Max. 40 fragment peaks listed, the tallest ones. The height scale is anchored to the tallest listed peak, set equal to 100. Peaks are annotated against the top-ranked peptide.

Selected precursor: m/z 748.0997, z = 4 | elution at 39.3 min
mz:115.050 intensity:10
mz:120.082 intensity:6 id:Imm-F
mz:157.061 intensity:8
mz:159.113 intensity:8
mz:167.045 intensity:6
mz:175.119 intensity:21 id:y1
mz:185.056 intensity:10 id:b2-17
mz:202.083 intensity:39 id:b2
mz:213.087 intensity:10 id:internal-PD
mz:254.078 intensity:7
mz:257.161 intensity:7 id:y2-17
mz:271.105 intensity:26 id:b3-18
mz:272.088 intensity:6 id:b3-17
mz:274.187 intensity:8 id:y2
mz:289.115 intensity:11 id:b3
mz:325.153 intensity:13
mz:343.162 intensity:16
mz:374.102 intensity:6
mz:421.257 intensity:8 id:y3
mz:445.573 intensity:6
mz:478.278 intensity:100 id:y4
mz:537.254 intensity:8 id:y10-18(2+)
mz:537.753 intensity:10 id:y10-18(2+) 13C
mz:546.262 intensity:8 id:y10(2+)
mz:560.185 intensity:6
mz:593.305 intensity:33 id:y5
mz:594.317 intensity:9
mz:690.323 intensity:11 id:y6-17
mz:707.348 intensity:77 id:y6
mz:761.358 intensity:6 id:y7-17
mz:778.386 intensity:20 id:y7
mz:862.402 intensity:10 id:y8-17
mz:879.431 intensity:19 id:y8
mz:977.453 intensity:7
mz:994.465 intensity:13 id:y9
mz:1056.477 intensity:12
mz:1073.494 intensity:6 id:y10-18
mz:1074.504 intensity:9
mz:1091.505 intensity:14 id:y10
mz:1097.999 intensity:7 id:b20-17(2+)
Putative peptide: SNSVEM(+15.99)DWVLKHTGPNSPDTANDGFVR
Certainty: strong
Close rivals: none found
Modified residues: oxidation on M6
Bond coverage: 12 of 26
Species: Homo sapiens
Residues the ladder does not order: S1-N2, V4-S17

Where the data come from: Source organism: Homo sapiens. The digest was prepared with trypsin. The technique used to fragment the peptides was HCD.